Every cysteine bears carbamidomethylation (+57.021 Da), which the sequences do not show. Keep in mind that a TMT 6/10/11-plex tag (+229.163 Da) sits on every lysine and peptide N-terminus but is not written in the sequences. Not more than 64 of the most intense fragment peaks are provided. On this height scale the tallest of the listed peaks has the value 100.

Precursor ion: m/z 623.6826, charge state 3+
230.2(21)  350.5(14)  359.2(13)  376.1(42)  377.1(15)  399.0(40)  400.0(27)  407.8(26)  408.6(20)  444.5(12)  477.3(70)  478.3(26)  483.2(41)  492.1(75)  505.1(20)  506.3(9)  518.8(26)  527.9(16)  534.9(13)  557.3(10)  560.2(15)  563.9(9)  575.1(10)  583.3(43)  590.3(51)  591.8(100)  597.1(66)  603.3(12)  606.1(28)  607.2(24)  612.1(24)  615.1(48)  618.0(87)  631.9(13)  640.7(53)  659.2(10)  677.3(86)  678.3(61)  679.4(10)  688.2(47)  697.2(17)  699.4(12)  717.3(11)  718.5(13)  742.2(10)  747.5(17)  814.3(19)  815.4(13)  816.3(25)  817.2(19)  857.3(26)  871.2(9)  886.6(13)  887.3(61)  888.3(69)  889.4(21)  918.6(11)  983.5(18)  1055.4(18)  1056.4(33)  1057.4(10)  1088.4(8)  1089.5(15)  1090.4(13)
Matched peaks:
y(1)+ +K	376.1
y(2)+ +T	477.3
y(3)+ +L	590.3
y(4)+ +S	677.3
y(5)+ +H	814.3
y(5)++	407.8
b(4)+	717.3
b(5)+ +V	816.3
b(6)+ +A	887.3
b(8)+ +PA	1055.4
b(9)++ +H	597.1
b(10)++ +S	640.7
b(11)++ +L	697.2
b(12)++ or y(12)-NH3++	747.5
y(1)+ isotope	377.1
y(2)+ isotope	478.3
Possible sequences:
* ECPTVAPAHSLTK: 0.99
Mods: only the fixed ones
Monoisotopic mass: 1868.0232 Da
Intensity explained: 33%
Protein match: LIM and calponin homology domains-containing protein 1 (LIMCH1, Q9UPQ0)
Residues the ladder does not order: E1-T4, P7-A8

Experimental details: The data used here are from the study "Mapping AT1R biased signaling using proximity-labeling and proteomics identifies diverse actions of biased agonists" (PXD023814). Source organism: Homo sapiens. Sample conditions: material: cells (streptavidin-enriched proximity-labeled proteins); genotype: doxycycline-inducible AT1R-APEX overexpression; extract: biotin-streptavidin enrichment; method: TMT multiplexed labeling, Orbitrap. Protease for the digest: trypsin. How were the ions fragmented? By CID. Expect fragment mass errors of up to 0.5 m/z.